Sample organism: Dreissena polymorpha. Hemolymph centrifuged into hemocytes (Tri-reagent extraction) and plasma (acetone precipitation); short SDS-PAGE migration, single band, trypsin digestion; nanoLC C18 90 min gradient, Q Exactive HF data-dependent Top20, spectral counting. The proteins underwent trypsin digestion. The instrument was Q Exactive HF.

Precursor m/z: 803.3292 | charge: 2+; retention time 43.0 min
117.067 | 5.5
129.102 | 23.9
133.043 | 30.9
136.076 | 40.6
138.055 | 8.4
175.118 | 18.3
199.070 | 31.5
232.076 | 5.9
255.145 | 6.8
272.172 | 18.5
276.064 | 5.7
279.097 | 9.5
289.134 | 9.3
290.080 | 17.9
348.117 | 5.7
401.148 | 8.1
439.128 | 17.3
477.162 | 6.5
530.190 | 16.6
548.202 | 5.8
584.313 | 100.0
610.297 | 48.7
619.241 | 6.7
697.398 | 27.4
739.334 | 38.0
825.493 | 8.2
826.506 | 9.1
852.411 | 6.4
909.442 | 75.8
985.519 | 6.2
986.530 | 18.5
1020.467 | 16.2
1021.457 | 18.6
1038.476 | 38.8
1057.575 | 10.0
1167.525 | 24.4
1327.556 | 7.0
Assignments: {"175.118": "y1", "610.297": "y5", "739.334": "y6", "852.411": "y7", "909.442": "y8", "1038.476": "y9", "1167.525": "y10", "1327.556": "y11", "279.097": "b2", "439.128": "b3", "1020.467": "y9-H2O", "1021.457": "y9-NH3", "276.064": "int. DC[Carbamidomethyl]", "290.080": "int. C[Carbamidomethyl]E", "133.043": "imm(C(cam))", "136.076": "imm(Y)"}
Sequence: YDC[Carbamidomethyl]EEGLEGTNYR (0.99)
Mods: carbamidomethylation on C3; Formula: C66H96N18O27S; Calculated mass: 1604.6413 Da; Matched intensity: 55%; Source protein: Peptidase S1 domain-containing protein (DPMN_122552, A0A9D4JUA7); Location: 110-122; Species: Dreissena polymorpha